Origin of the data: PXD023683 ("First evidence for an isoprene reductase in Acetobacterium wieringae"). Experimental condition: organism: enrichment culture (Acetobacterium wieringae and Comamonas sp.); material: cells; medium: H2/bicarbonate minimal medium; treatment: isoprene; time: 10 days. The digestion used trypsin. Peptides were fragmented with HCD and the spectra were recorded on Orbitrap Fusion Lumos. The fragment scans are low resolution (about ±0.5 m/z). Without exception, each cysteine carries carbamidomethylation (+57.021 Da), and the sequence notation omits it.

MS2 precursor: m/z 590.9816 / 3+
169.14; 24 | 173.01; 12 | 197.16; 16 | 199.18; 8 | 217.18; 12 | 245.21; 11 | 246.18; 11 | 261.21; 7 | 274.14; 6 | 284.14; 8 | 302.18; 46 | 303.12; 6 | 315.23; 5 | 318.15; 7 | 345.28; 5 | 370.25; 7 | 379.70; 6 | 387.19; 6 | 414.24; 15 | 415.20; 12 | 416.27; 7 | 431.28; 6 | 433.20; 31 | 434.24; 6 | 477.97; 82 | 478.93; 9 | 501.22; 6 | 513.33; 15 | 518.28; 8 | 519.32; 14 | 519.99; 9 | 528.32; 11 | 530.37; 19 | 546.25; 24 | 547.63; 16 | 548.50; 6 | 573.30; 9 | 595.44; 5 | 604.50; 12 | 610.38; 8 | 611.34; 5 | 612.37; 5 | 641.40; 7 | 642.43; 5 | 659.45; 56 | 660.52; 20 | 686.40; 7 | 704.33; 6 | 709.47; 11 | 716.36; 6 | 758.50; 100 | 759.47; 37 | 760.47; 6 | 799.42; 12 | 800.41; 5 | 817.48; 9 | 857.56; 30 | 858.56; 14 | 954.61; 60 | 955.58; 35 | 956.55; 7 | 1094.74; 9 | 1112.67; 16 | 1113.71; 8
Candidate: DGEMIIGTPVVENAVVK
Confidence: 99%
Formula: C77H131N19O26S; Calculated monoisotopic mass: 1769.9233 Da; Mass error: -0.2 ppm; Intensity explained: 72%; Residues whose order the peaks leave open: D1-G2, I6-G7, N13-A14, V16-K17
Explained peaks: 173.01 [b2], 217.18 [b4 2+], 246.18 [y2], 274.14 [a3], 284.14 [b3-H2O], 302.18 [b3], 345.28 [y3], 379.70 [y7 2+], 433.20 [b4], 434.24 [b4 M+1], 477.97 [y9 2+], 513.33 [y5-NH3], 518.28 [a5], 519.32 [y10-H2O 2+], 528.32 [y10 2+ or b5-H2O], 530.37 [y5], 546.25 [b5], 604.50 [y12-H2O 2+], 612.37 [b12-H2O 2+], 659.45 [y6], 660.52 [y6 M+1], 716.36 [b7], 758.50 [y7], 759.47 [y7 M+1], 799.42 [b8-H2O], 800.41 [b8-H2O M+1], 817.48 [b8], 857.56 [y8], 858.56 [y8 M+1], 954.61 [y9], 955.58 [y9 M+1], 1112.67 [y11 or b11]